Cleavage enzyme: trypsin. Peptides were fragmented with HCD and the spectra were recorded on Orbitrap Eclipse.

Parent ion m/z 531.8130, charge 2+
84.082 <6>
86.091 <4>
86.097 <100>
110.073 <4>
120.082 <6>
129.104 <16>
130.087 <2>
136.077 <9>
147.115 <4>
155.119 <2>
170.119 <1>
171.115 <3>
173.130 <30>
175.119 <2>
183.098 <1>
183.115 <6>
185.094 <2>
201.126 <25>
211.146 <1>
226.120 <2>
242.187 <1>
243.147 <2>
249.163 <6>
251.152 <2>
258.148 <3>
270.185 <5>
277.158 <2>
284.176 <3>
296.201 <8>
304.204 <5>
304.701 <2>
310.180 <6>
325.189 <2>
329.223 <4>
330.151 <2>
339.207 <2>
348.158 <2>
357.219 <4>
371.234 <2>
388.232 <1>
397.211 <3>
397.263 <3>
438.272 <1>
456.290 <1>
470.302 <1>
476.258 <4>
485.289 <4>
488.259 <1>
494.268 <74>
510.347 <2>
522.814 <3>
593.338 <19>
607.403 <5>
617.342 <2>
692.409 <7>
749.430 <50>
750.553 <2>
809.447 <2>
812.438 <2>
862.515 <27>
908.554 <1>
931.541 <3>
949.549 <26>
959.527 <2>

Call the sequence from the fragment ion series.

The 2+ precursor at m/z 531.8130 corresponds to a neutral mass of 1061.611 Da.

y series, reading in from the C-terminus, initial value water plus a proton (19.018):
y1 147.115: +128.097 = K
y2 310.180: +163.065 = Y
y3 397.211: +87.031 = S
y4 494.268: +97.057 = P
y5 593.338: +99.070 = V
y6 692.409: +99.071 = V
y7 749.430: +57.021 = G
y8 862.515: +113.085 = L/I
y9 949.549: +87.034 = S
Difference between MH+ and the last y ion: 113.07 = L/I

b ions in order from the N-terminus, measured from a proton (1.007):
b2 201.126: +200.119 = a gap that could be L/I + S, or T + V
b4 371.234: +170.108 = a gap that could be A + V, or G + L/I
b5 470.302: +99.068 = V

Peptide: ISLGVVPSYK | calculated mass: 1061.612 Da. The mass differences alone cannot distinguish L from I.

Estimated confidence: secure
Peaks accounted for:
Imm-K-17	84.082
Imm-L/I	86.097
y1-18	129.104
y1-17	130.087
Imm-Y	136.077
y1	147.115
LG internal	171.115
a2	173.130
b2-18	183.115
PS internal	185.094
b2	201.126
SLG internal	258.148
LGV internal	270.185
b3-18	296.201
y2	310.180
PSY-18 internal	330.151
PSY internal	348.158
SLGV internal	357.219
b4	371.234
y3	397.211
b5	470.302
y4-18	476.258
y4	494.268
prec-18(2+)	522.814
y5	593.338
y6	692.409
y7	749.430
y8	862.515
y9-18	931.541
y9	949.549